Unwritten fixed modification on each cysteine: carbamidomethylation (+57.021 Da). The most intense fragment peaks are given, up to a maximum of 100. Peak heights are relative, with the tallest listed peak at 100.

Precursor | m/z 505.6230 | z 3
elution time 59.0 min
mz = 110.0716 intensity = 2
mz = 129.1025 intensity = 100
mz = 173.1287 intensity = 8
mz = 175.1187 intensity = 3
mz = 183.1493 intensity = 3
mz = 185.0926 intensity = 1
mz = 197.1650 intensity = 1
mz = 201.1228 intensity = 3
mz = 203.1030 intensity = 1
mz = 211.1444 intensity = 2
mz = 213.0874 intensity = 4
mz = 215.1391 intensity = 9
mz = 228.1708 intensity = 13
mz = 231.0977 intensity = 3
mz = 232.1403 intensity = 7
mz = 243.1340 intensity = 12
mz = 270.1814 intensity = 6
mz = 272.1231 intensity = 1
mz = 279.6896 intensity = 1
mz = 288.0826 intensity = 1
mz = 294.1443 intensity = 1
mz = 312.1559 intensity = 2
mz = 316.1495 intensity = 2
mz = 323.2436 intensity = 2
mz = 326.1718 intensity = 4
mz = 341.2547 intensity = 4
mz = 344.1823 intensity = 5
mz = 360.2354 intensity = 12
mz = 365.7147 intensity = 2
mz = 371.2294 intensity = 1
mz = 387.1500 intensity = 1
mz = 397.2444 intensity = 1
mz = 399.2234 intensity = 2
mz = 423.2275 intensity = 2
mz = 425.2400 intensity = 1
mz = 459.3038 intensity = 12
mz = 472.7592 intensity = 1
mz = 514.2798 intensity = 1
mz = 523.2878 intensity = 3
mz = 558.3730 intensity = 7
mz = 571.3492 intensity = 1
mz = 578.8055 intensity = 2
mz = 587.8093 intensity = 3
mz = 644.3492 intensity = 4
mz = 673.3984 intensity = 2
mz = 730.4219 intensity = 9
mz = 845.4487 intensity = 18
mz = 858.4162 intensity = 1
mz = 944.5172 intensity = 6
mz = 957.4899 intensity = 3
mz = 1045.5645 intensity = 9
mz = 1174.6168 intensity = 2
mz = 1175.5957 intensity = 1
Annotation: 175.12 (y1 +R); 232.14 (y2 +G); 360.24 (y3 +K); 459.30 (y4 +V); 558.37 (y5 +V); 279.69 (y5(2+)); 673.40 (y6 +D); 730.42 (y7 +G); 365.71 (y7(2+)); 845.45 (y8 +D); 423.23 (y8(2+)); 944.52 (y9 +V); 472.76 (y9(2+)); 1045.56 (y10 +T); 523.29 (y10(2+)); 1174.62 (y11 +E); 587.81 (y11(2+)); 644.35 (y12(2+) +I); 228.17 (b2 +VK); 341.25 (b3 +I); 571.35 (b5 +ET); 957.49 (b9); 514.28 (y10-H2O(2+)); 578.81 (y11-H2O(2+)); 211.14 (b2-NH3); 323.24 (b3-H2O); 173.13 (int. TV-CO); 201.12 (int. TV); 203.10 (int. ET-CO); 213.09 (int. ET-H2O); 215.14 (int. IE-CO); 231.10 (int. ET); 243.13 (int. IE); 272.12 (int. VDG); 288.08 (int. DGD); 316.15 (int. TVD); 326.17 (int. IET-H2O); 344.18 (int. IET); 371.23 (int. KIE); 387.15 (int. VDGD)
Candidate: VKIETVDGDVVKGR (confidence 0.99)
Modified residues: none | Monoisotopic mass: 1513.8464 Da | Precursor mass error: +0.5 ppm | Matched intensity: 60% | Bond coverage: 12 of 13 | Measured neutral mass: 1513.847 Da

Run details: Organisms in this study: Leishmania tarentolae and Trypanosoma cruzi cruzi. The enzyme used for digestion was trypsin. The mass spectrometer was Q Exactive.